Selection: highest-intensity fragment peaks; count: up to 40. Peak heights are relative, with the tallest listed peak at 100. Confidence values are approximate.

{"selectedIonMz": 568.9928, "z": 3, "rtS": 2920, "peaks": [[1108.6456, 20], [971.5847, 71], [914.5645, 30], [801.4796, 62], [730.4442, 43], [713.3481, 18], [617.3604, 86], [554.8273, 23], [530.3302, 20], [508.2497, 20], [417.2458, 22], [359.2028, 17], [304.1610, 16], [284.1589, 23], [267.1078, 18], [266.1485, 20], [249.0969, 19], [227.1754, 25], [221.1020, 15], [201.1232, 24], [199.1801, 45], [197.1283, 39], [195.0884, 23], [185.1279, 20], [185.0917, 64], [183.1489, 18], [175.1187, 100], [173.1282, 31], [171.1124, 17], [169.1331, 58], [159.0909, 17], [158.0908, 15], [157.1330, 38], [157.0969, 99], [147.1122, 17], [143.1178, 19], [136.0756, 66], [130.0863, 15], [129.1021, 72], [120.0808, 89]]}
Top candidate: SPVAIEHGLAISLLER
Certainty: 99%
Could also be: none in contention
PTMs: none | Chemical formula: C76H129N21O23 | Calculated mass: 1703.9570 Da | Precursor neutral mass: 1703.957 Da
Labelled peaks:
ion	m/z
internal VA-28	143.1178
a2	157.0969
internal AI-28	157.1330
y1-17	158.0908
internal PV-28	169.1331
internal VA	171.1124
internal IS-28	173.1282
y1	175.1187
b2	185.0917
internal AI	185.1279
internal HG	195.0884
internal PV	197.1283
internal LL-28	199.1801
internal IS	201.1232
internal LL	227.1754
internal EH-18	249.0969
b3-18	266.1485
internal EH	267.1078
b3	284.1589
y2	304.1610
y3	417.2458
y4	530.3302
y10^2	554.8273
y5	617.3604
y6	730.4442
y7	801.4796
y8	914.5645
y9	971.5847
y10	1108.6456

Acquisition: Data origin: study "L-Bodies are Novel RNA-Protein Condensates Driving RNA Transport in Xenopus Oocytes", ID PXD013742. The sample under study is from Xenopus laevis. Conditions of this sample: material: oocyte lysate, cross-linked, size-exclusion void-volume fractions; time: stage II oocyte. Cleaved with trypsin. What were the spectra measured on? Q Exactive.